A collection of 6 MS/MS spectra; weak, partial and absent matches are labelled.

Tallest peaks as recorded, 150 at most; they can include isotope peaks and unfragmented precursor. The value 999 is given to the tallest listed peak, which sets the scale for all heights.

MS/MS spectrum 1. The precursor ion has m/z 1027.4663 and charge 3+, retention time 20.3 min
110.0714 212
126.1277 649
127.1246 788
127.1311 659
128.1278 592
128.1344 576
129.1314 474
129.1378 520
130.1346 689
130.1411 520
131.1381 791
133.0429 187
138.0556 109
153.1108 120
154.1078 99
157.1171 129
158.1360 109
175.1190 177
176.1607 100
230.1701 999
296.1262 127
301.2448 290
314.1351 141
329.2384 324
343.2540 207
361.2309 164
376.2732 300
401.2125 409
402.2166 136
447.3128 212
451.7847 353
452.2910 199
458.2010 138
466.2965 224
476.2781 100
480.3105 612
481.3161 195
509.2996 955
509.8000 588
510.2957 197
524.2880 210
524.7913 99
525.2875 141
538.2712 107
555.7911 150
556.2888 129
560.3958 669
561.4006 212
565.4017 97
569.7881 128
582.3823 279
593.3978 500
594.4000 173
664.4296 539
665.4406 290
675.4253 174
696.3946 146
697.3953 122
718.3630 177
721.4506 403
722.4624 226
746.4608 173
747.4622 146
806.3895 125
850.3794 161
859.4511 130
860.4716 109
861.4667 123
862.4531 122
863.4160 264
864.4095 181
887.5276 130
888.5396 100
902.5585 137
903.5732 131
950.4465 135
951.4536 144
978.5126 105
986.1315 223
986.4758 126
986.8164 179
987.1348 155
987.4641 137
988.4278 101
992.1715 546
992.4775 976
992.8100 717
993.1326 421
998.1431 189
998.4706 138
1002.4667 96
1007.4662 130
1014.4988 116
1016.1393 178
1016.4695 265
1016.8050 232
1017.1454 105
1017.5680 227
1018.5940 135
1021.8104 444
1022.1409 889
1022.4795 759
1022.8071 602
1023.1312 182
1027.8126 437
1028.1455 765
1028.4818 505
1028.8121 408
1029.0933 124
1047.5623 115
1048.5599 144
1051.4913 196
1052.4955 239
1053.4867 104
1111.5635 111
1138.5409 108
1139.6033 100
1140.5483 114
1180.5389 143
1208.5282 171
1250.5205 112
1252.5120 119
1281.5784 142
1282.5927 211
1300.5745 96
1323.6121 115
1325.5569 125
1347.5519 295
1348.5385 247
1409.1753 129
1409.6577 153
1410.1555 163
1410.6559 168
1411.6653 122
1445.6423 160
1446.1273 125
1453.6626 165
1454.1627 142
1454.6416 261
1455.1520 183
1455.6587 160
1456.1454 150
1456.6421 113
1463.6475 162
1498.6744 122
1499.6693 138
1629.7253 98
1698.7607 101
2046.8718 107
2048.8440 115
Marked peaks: 175.1190 = y1, 401.2125 = y3, 538.2712 = y4, 806.3895 = y7, 863.4160 = y8, 950.4465 = y9, 1051.4913 = y10, 1180.5389 = y11, 1281.5784 = y12, 343.2540 = b1, 480.3105 = b2, 593.3978 = b3, 664.4296 = b4, 721.4506 = b5, 361.2309 = b5++, 569.7881 = b8++, 565.4017 = a3, 296.1262 = internal PSE-H2O, 314.1351 = internal PSE, 110.0714 = imm(H), 133.0429 = imm(C(cam)), 230.1701 = intact tag, 126.1277 = reporter ion, 127.1246 = reporter ion, 127.1311 = reporter ion, 128.1278 = reporter ion, 128.1344 = reporter ion, 129.1314 = reporter ion, 129.1378 = reporter ion, 130.1346 = reporter ion, 130.1411 = reporter ion, 131.1381 = reporter ion, 402.2166 = y3 iso1, 481.3161 = b2 iso1, 594.4000 = b3 iso1, 951.4536 = y9 iso1, 1052.4955 = y10 iso1, 1282.5927 = y12 iso1
Best match: [TMT6plex]-LHLAGPC[Carbamidomethyl]C[Carbamidomethyl]PSEMDTTETSGPGNHPER as its M+1 isotope (firm)
Modified residues: a TMT 6/10/11-plex tag on the N-terminus, carbamidomethylation on C7 and carbamidomethylation on C8
Formula: C123[13C]4H200N37[15N]O45S3
Share of listed intensity explained: 35%
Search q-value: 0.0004

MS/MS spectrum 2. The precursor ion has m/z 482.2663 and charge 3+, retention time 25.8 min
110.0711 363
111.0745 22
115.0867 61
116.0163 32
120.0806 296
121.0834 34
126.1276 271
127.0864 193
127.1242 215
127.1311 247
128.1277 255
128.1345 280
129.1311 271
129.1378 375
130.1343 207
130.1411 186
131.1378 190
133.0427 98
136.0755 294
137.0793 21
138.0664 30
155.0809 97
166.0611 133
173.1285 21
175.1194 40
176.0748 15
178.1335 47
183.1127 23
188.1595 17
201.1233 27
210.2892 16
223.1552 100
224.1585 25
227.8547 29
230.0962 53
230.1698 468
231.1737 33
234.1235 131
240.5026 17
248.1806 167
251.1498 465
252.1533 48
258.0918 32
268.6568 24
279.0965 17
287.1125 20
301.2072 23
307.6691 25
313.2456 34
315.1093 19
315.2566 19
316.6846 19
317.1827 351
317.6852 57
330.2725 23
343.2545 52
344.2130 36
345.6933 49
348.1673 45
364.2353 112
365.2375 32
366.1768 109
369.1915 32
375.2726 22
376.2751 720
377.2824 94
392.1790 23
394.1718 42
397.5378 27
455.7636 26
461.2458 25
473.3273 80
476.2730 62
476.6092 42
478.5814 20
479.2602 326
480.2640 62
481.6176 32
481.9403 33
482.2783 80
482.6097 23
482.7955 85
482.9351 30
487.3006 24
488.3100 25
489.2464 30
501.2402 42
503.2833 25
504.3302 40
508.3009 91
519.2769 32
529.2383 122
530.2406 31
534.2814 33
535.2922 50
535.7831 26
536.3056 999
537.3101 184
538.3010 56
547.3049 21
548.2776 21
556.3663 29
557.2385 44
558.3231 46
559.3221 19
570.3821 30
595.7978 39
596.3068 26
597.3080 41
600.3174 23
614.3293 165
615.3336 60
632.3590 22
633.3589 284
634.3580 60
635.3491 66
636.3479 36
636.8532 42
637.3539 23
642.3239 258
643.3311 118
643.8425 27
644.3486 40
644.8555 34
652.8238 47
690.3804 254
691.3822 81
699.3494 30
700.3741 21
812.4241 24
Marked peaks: 376.2751 = y1, 536.3056 = y2, 268.6568 = y2++, 633.3589 = y3, 317.1827 = y3++, 690.3804 = y4, 345.6933 = y4++, 251.1498 = b2, 364.2353 = b3, 479.2602 = b4, 642.3239 = b5, 812.4241 = b7, 519.2769 = y2-NH3, 461.2458 = b4-H2O, 223.1552 = a2, 614.3293 = a5, 127.0864 = internal GP-CO, 155.0809 = internal GP, 230.0962 = internal PC[Carbamidomethyl]-CO, 258.0918 = internal PC[Carbamidomethyl], 279.0965 = internal DY, 315.1093 = internal GPC[Carbamidomethyl], 366.1768 = internal HLD, 392.1790 = internal LDY, 529.2383 = internal HLDY, 110.0711 = imm(H), 133.0427 = imm(C(cam)), 136.0755 = imm(Y), 230.1698 = intact tag, 126.1276 = reporter ion, 127.1242 = reporter ion, 127.1311 = reporter ion, 128.1277 = reporter ion, 128.1345 = reporter ion, 129.1311 = reporter ion, 129.1378 = reporter ion, 130.1343 = reporter ion, 130.1411 = reporter ion, 131.1378 = reporter ion, 111.0745 = imm(H) iso1, 137.0793 = imm(Y) iso1, 224.1585 = a2 iso1, 231.1737 = intact tag iso1, 252.1533 = b2 iso1, 317.6852 = y3++ iso1, 365.2375 = b3 iso1, 377.2824 = y1 iso1, 480.2640 = b4 iso1, 530.2406 = internal HLDY iso1, 537.3101 = y2 iso1, 615.3336 = a5 iso1, 634.3580 = y3 iso1, 643.3311 = b5 iso1, 691.3822 = y4 iso1
Best match: LHLDYIGPC[Carbamidomethyl]K[TMT6plex] (firm)
Modified residues: carbamidomethylation on C9 and a TMT 6/10/11-plex tag on K10
Formula: C63[13C]4H106N15[15N]O17S
Share of listed intensity explained: 75%
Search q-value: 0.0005

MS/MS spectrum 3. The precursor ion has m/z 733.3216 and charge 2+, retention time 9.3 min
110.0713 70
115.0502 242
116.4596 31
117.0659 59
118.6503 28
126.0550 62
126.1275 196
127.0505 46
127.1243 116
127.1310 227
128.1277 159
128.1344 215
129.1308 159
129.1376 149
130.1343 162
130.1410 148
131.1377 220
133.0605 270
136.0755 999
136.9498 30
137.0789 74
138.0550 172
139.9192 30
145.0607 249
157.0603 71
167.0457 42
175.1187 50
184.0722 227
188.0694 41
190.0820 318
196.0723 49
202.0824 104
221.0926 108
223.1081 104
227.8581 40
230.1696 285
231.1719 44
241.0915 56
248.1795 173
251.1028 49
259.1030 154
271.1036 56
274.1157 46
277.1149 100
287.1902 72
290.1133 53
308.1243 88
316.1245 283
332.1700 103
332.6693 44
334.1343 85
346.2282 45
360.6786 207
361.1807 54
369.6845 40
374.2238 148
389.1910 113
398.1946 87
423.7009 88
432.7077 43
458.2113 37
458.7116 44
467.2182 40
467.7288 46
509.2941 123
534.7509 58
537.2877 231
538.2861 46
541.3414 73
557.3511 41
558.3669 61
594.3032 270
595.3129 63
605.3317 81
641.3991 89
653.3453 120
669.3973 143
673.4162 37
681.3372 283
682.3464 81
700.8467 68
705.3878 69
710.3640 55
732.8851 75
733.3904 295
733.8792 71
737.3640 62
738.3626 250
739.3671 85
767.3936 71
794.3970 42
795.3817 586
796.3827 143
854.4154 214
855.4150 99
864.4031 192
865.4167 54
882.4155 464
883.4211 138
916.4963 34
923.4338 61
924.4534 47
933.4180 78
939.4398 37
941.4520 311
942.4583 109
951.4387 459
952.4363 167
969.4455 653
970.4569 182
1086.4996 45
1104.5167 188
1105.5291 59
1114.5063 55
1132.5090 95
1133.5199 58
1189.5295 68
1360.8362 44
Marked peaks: 133.0605 = y2, 190.0820 = y3, 277.1149 = y4, 334.1343 = y5, 287.1902 = b1, 374.2238 = b2, 537.2877 = b3, 594.3032 = b4, 681.3372 = b5, 738.3626 = b6, 795.3817 = b7, 882.4155 = b8, 969.4455 = b9, 1132.5090 = b10, 1189.5295 = b11, 115.0502 = y2-H2O, 259.1030 = y4-H2O, 316.1245 = y5-H2O, 864.4031 = b8-H2O, 951.4387 = b9-H2O, 1114.5063 = b10-H2O, 346.2282 = a2, 509.2941 = a3, 653.3453 = a5, 710.3640 = a6, 854.4154 = a8, 941.4520 = a9, 1104.5167 = a10, 117.0659 = internal GS-CO, 127.0505 = internal GS-H2O, 145.0607 = internal GS, 184.0722 = internal GSG-H2O, 202.0824 = internal GSG, 221.0926 = internal YG, 223.1081 = internal SY-CO, 251.1028 = internal SY, 290.1133 = internal SYG-H2O, 308.1243 = internal SYG, 136.0755 = imm(Y), 230.1696 = intact tag, 126.1275 = reporter ion, 127.1243 = reporter ion, 127.1310 = reporter ion, 128.1277 = reporter ion, 128.1344 = reporter ion, 129.1308 = reporter ion, 129.1376 = reporter ion, 130.1343 = reporter ion, 130.1410 = reporter ion, 131.1377 = reporter ion, 137.0789 = imm(Y) iso1, 231.1719 = intact tag iso1, 538.2861 = b3 iso1, 682.3464 = b5 iso1, 739.3671 = b6 iso1, 796.3827 = b7 iso1, 855.4150 = a8 iso1, 883.4211 = b8 iso1, 942.4583 = a9 iso1, 952.4363 = b9-H2O iso1, 970.4569 = b9 iso1, 1105.5291 = a10 iso1, 1133.5199 = b10 iso1
Best match: [TMT6plex]-GSYGSGGSSYGSGGG (firm)
Modified residues: a TMT 6/10/11-plex tag on the N-terminus
Formula: C57[13C]4H89N16[15N]O25
Share of listed intensity explained: 76%
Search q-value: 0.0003

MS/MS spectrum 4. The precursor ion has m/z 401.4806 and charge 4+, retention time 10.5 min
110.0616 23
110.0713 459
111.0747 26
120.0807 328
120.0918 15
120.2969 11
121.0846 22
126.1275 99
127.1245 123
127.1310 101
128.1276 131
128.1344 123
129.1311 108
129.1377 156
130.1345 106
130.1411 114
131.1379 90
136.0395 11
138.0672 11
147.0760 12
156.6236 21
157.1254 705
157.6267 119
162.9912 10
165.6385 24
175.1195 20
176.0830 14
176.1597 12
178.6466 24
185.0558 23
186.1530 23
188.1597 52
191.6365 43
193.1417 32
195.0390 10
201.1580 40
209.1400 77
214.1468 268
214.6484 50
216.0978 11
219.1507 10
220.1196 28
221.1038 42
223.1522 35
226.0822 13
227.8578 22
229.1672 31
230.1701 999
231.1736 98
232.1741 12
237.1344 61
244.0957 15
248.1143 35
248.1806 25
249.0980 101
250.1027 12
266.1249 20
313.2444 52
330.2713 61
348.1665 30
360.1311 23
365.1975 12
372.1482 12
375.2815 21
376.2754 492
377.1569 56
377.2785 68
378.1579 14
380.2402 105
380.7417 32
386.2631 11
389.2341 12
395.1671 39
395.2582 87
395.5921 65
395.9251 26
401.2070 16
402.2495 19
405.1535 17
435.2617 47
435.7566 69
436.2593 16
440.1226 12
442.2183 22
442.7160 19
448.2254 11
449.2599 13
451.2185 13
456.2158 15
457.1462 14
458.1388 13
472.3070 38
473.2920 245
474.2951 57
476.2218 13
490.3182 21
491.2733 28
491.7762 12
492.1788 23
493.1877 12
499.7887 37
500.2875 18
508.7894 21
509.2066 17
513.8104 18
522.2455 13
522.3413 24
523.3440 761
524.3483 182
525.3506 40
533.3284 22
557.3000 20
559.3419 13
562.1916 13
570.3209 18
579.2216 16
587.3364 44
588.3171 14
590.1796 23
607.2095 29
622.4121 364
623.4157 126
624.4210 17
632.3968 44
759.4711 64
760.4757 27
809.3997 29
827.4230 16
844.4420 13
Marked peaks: 376.2754 = y1, 523.3440 = y2, 622.4121 = y3, 759.4711 = y4, 380.2402 = y4++, 508.7894 = y6++, 473.2920 = b2, 587.3364 = b3, 844.4420 = b5, 435.7566 = y5-NH3++, 499.7887 = y6-H2O++, 557.3000 = y7-NH3++, 330.2713 = a1, 559.3419 = a3, 209.1400 = internal HV-CO, 237.1344 = internal HV, 266.1249 = internal QH, 372.1482 = internal NEQ, 377.1569 = internal EQH-H2O, 395.1671 = internal EQH, 509.2066 = internal NEQH, 110.0713 = imm(H), 120.0807 = imm(F), 230.1701 = intact tag, 126.1275 = reporter ion, 127.1245 = reporter ion, 127.1310 = reporter ion, 128.1276 = reporter ion, 128.1344 = reporter ion, 129.1311 = reporter ion, 129.1377 = reporter ion, 130.1345 = reporter ion, 130.1411 = reporter ion, 131.1379 = reporter ion, 111.0747 = imm(H) iso1, 121.0846 = imm(F) iso1, 231.1736 = intact tag iso1, 377.2785 = y1 iso1, 378.1579 = internal EQH-H2O iso1, 380.7417 = y4++ iso1, 436.2593 = y5-NH3++ iso1, 474.2951 = b2 iso1, 500.2875 = y6-H2O++ iso1, 524.3483 = y2 iso1, 525.3506 = y2 iso2, 623.4157 = y3 iso1, 624.4210 = y3 iso2, 760.4757 = y4 iso1
Best match: K[TMT6plex]DNEQHVFK[TMT6plex] (fair); [TMT6plex]-KDNEQHVFK[TMT6plex] (speculative)

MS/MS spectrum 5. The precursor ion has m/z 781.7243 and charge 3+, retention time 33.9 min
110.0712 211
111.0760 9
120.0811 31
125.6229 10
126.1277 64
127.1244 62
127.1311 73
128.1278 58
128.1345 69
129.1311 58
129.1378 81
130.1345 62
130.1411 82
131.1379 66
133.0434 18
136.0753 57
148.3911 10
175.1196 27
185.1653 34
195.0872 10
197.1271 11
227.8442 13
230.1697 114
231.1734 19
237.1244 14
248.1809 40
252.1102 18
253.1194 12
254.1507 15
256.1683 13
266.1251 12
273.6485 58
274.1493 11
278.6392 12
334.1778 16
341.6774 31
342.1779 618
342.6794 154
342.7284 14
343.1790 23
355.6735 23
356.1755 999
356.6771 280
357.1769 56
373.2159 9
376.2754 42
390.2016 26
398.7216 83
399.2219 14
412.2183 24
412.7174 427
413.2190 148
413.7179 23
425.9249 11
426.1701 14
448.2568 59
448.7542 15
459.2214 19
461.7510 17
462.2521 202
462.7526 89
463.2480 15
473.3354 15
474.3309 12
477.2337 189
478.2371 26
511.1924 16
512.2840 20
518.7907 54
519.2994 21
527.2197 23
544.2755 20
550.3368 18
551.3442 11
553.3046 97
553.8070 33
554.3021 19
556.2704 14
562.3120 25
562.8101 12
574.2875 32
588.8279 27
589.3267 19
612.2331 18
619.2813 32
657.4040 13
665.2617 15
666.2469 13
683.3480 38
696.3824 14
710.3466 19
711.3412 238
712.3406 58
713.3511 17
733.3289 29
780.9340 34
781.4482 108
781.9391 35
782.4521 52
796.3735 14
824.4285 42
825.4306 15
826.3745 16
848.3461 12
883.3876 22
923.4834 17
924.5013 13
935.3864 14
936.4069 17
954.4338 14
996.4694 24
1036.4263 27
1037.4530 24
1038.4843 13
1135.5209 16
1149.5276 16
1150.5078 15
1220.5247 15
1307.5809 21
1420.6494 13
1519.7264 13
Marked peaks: 253.1194 = y2, 619.2813 = y6, 733.3289 = y7, 848.3461 = y8, 935.3864 = y9, 1036.4263 = y10, 1149.5276 = y11, 1307.5809 = y13, 1420.6494 = y14, 1519.7264 = y15, 390.2016 = b1, 477.2337 = b2, 574.2875 = b3, 711.3412 = b4, 356.1755 = b4++, 824.4285 = b5, 412.7174 = b5++, 923.4834 = b6, 462.2521 = b6++, 518.7907 = b7++, 562.3120 = b8++, 459.2214 = b2-H2O, 556.2704 = b3-H2O, 553.3046 = b8-H2O++, 588.8279 = b9-H2O++, 683.3480 = a4, 195.0872 = internal HG, 252.1102 = internal NH, 266.1251 = internal HGA, 110.0712 = imm(H), 133.0434 = imm(C(cam)), 136.0753 = imm(Y), 230.1697 = intact tag, 126.1277 = reporter ion, 127.1244 = reporter ion, 127.1311 = reporter ion, 128.1278 = reporter ion, 128.1345 = reporter ion, 129.1311 = reporter ion, 129.1378 = reporter ion, 130.1345 = reporter ion, 130.1411 = reporter ion, 131.1379 = reporter ion, 111.0760 = imm(H) iso1, 231.1734 = intact tag iso1, 356.6771 = b4++ iso1, 357.1769 = b4++ iso2, 413.2190 = b5++ iso1, 413.7179 = b5++ iso2, 462.7526 = b6++ iso1, 478.2371 = b2 iso1, 553.8070 = b8-H2O++ iso1, 562.8101 = b8++ iso1, 589.3267 = b9-H2O++ iso1, 712.3406 = b4 iso1, 825.4306 = b5 iso1
Best match: [TMT6plex]-C[Carbamidomethyl]SPHLVLSALTSDNHGATYA (firm)
Modified residues: a TMT 6/10/11-plex tag on the N-terminus and carbamidomethylation on C1
Formula: C98[13C]4H160N27[15N]O33S
Share of listed intensity explained: 67%
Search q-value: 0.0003

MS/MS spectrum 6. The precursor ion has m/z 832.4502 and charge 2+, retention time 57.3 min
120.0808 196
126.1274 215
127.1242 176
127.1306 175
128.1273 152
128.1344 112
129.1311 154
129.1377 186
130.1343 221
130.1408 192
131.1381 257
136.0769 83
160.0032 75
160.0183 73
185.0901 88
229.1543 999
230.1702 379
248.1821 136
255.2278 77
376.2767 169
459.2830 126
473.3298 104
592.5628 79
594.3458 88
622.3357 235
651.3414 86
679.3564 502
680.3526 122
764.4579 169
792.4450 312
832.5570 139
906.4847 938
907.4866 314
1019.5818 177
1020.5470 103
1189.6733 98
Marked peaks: 229.1543 = y2, 459.2830 = b3, 622.3357 = b4, 679.3564 = b5, 792.4450 = b6, 906.4847 = b7, 1019.5818 = b8, 1189.6733 = b10, 594.3458 = a4, 136.0769 = imm(Y), 230.1702 = intact tag, 126.1274 = reporter ion, 127.1242 = reporter ion, 127.1306 = reporter ion, 128.1273 = reporter ion, 128.1344 = reporter ion, 129.1311 = reporter ion, 129.1377 = reporter ion, 130.1343 = reporter ion, 130.1408 = reporter ion, 131.1381 = reporter ion, 907.4866 = b7 iso1
Best match: [TMT6plex]-TAGYGINILGMDPL (firm)
Modified residues: a TMT 6/10/11-plex tag on the N-terminus
Formula: C72[13C]4H123N16[15N]O22S
Share of listed intensity explained: 79%
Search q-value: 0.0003

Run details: The sample analysed here came from Homo sapiens. Recorded for this sample: material: vitreous humor. The peptides result from digestion with trypsin. Acquisition details: instrument Orbitrap Exploris 480, fragmentation HCD.